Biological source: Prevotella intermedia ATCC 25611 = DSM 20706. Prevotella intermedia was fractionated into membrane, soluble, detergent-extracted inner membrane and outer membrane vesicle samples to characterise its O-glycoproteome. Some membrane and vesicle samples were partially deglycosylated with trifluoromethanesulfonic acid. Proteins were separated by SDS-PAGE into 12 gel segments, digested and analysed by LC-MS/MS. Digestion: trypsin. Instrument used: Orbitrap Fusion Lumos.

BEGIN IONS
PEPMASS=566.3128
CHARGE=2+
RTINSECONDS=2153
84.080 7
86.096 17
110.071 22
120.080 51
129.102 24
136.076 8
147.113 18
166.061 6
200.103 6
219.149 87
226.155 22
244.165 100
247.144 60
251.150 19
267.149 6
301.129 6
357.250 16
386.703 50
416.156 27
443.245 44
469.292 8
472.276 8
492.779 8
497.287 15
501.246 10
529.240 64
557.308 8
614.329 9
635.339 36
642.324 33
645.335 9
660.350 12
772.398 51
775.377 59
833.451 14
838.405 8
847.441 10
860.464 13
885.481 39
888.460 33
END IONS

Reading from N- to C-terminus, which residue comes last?
It is lysine (K).

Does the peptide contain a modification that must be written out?
Modifications to report: none.

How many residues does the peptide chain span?
Peptide length = 9 residues.

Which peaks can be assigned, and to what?
y1 147.113, y2 244.165, y3 357.250, y4 472.276, y5 635.339, y6 772.398, y6^2 386.703, y7 885.481, y7^2 443.245, y8^2 492.779, b2 247.144, b4 497.287, b5 660.350, b6 775.377, b7 888.460, y1-H2O 129.102, y2-H2O 226.155, a2 219.149, a4 469.292, a7 860.464, precursor-H2O^2 557.308, int(IH) 251.150, int(HY) 301.129, int(HYD) 416.156, int(IHYD) 529.240, immonium K-NH3 84.080, immonium L/I 86.096, immonium H 110.071, immonium F 120.080, immonium Y 136.076

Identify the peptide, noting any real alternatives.
FVIHYDIPK (confidence 99%)

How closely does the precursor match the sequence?
Error -1.2 ppm vs. calculated m/z 566.3135.

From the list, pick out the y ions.
y1, y2, y3, y4, y5, y6, y7 and y8.

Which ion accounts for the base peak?
m/z 244.165 is y2: the last 2 residues (PK), charge 1+.

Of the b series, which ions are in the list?
b2, b4, b5, b6 and b7.